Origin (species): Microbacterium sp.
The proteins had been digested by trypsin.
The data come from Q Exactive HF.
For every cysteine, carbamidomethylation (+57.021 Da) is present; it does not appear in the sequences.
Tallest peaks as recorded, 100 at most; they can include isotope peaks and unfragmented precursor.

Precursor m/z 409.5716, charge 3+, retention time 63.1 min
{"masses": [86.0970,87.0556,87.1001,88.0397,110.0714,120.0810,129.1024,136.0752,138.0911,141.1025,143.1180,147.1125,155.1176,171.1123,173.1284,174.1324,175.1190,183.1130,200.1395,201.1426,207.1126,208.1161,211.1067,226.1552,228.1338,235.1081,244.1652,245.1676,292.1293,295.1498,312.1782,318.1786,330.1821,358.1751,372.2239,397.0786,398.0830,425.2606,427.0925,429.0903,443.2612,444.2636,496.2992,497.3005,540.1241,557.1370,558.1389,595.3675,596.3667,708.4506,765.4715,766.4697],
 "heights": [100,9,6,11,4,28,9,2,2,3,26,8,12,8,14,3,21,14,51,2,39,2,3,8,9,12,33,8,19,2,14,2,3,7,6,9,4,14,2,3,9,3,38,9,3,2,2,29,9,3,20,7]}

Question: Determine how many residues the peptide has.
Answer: 11 residues long.

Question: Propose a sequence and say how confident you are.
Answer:
1) NLSFGIVALHR (almost certain)

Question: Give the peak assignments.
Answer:
86.0970	immonium L/I
200.1395	a2
207.1126	int(SF-CO)
496.2992	y4
595.3675	y5
120.0810	immonium F
143.1180	int(GI-CO)
175.1190	y1
765.4715	y7
292.1293	int(SFG)
425.2606	y3
312.1782	y2
235.1081	int(SF)
228.1338	b2
596.3667	y5 iso1
497.3005	y4 iso1
87.0556	a1
171.1123	int(GI)
766.4697	y7 iso1
87.1001	immonium L/I iso1
110.0714	immonium H
708.4506	y6
211.1067	b2-NH3
208.1161	int(SF-CO) iso1
295.1498	y2-NH3
201.1426	a2 iso1
318.1786	int(FGI)

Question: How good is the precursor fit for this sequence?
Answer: Using the theoretical m/z of 409.5717, one obtains an error of -0.1 ppm.

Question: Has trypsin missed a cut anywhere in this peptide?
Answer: There are none.

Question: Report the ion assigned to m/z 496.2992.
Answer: m/z 496.2992 represents y4, namely the last 4 residues (ALHR), charge 1+.